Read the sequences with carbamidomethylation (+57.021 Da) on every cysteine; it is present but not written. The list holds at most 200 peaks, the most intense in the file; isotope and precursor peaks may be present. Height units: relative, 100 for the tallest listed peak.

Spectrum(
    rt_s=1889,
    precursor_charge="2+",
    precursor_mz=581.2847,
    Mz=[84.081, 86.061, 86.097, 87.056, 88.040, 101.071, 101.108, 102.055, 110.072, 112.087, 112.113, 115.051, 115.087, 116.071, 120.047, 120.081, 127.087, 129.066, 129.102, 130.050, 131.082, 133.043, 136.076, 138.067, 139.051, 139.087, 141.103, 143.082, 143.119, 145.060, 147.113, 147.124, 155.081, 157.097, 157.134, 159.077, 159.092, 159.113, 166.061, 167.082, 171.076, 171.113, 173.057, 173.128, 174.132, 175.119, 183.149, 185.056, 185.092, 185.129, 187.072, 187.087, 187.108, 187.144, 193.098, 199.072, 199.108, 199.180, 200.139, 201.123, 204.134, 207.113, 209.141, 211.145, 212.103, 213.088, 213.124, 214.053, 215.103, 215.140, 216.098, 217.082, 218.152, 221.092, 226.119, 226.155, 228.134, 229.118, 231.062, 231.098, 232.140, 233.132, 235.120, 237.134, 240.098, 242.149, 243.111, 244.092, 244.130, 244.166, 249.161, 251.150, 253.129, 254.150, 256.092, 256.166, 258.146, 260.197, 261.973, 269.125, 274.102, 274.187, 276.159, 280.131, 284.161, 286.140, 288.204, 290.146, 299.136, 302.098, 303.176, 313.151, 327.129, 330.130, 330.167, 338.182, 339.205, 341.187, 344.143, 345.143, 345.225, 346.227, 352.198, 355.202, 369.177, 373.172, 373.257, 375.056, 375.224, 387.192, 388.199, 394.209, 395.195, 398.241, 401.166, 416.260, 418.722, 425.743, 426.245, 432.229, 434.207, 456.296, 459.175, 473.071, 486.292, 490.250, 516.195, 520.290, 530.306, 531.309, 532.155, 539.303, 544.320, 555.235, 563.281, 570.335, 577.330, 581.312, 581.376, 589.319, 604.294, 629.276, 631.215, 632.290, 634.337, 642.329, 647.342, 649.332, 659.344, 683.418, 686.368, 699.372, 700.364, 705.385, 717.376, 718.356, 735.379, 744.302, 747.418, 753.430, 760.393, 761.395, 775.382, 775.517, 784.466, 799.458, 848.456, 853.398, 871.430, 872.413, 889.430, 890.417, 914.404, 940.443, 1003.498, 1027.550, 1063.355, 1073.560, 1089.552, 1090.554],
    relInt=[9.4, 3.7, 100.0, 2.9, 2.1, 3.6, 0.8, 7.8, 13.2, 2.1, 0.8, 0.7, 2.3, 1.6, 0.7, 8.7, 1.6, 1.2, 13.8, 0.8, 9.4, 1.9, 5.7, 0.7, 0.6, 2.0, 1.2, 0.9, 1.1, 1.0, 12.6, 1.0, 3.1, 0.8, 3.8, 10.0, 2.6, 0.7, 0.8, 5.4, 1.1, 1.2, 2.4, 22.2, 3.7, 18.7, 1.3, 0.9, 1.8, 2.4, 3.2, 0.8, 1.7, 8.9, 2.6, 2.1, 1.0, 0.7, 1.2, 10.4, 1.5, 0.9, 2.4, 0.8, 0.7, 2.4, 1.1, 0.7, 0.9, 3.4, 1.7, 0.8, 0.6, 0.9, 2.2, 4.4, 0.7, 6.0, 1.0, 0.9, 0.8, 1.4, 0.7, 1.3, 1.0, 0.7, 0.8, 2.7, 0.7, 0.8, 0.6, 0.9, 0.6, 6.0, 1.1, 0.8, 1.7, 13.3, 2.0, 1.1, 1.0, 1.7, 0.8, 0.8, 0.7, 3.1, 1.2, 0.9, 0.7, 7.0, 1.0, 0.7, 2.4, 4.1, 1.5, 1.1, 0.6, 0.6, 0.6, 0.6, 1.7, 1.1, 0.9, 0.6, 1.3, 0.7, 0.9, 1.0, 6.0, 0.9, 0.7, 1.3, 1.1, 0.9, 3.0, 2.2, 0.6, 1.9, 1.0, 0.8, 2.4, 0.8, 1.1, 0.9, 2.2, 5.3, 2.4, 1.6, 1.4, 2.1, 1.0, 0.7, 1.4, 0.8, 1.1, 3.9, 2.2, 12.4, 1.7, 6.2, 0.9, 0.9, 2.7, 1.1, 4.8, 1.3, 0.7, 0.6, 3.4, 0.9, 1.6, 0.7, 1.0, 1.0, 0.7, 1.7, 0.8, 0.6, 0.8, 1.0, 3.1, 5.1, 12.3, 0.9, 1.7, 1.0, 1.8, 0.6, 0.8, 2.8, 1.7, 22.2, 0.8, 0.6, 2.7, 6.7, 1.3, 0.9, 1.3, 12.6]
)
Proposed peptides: {"GTIN[+0.9840]GEVDDLK": 0.99}
Chemical formula: C48H80N12O21
Precursor error: -1.1 ppm
Intensity explained: 49%
Cleavages seen: 9 of 10
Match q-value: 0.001
Neutral mass: 1160.555 Da
Assignments:
- immonium K-NH3, 84.081
- immonium L/I, 86.097
- immonium D, 88.040
- immonium K, 101.108
- immonium E, 102.055
- y1-H2O, 129.102
- a2, 131.082
- internal N[+0.9840]G-CO, 145.060
- y1, 147.113
- b2, 159.077
- internal N[+0.9840]G, 173.057
- internal GE, 187.072
- internal VD-CO, 187.108
- internal TI-CO, 187.144
- internal IN[+0.9840]-CO, 201.123
- internal VD, 215.103
- internal TI, 215.140
- internal IN[+0.9840], 229.118
- internal DD, 231.062
- a3, 244.166
- b3-H2O, 254.150
- y2, 260.197
- internal IN[+0.9840]G, 286.140
- internal N[+0.9840]GE, 302.098
- internal VDD, 330.130
- internal TIN[+0.9840], 330.167
- internal EVD, 344.143
- b4-H2O, 369.177
- y3, 375.224
- internal N[+0.9840]GEV, 401.166
- internal EVDD, 459.175
- y4, 490.250
- b6-H2O, 555.235
- y5, 589.319
- y6, 718.356
- y7, 775.382
- y8, 890.417
- y9, 1003.498

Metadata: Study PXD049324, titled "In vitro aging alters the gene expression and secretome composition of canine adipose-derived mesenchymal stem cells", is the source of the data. Origin (species): Canis lupus familiaris. Sample details: strain: adipose-derived mesenchymal stem cells; material: secretome (conditioned culture medium); health: healthy donor; medium: serum-free DMEM low glucose, 48 h; extract: TCA/deoxycholate protein precipitation, trypsin digest. Protease for the digest: trypsin. The instrument was Q Exactive Plus.